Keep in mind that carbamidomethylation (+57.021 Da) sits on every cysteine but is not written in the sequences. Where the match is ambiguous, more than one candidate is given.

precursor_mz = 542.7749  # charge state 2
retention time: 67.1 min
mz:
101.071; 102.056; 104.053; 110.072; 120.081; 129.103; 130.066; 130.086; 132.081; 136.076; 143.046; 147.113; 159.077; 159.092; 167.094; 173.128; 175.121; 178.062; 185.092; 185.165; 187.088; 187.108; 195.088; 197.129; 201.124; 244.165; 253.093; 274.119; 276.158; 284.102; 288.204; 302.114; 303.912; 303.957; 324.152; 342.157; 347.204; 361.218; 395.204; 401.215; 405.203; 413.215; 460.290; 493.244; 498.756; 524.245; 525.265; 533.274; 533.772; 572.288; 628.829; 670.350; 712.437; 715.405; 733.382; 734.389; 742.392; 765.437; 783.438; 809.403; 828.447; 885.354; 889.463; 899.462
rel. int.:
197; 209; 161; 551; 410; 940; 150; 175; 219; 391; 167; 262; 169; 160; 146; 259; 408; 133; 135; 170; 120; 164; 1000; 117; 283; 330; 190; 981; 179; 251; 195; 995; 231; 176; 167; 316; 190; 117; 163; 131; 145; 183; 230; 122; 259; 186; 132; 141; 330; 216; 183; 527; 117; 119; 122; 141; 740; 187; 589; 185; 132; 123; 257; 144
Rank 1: DWIKEHTGV
Confidence: fairly confident, 95%
Elemental formula: C49H73N13O15; Theoretical neutral mass: 1083.5349 Da; Precursor mass error: +0.3 ppm; Share of listed intensity explained: 34%; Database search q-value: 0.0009; From protein: Suppressor of tumorigenicity 14 protein homolog (St14, P56677); Organism: Mus musculus; Residues the ladder does not order: D1-W2, K4-E5, T7-V9
Peak labels: y3 = 276.158, y4 = 413.215, y6 = 670.350, y7 = 783.438, b2 = 302.114, b6 = 809.403, b6²⁺ = 405.203, y4-H2O = 395.204, y5-H2O = 524.245, y7-H2O = 765.437, b2-H2O = 284.102, a2 = 274.119, precursor-H2O²⁺ = 533.772, imm E = 102.056, imm H = 110.072, imm W = 159.092

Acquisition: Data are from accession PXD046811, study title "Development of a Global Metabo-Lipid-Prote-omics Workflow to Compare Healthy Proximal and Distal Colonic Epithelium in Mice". The sample material stems from Mus musculus. Conditions of this sample: genotype: wild type; health: healthy. The protease used was trypsin. MS/MS on Q Exactive HF-X, fragmentation by HCD.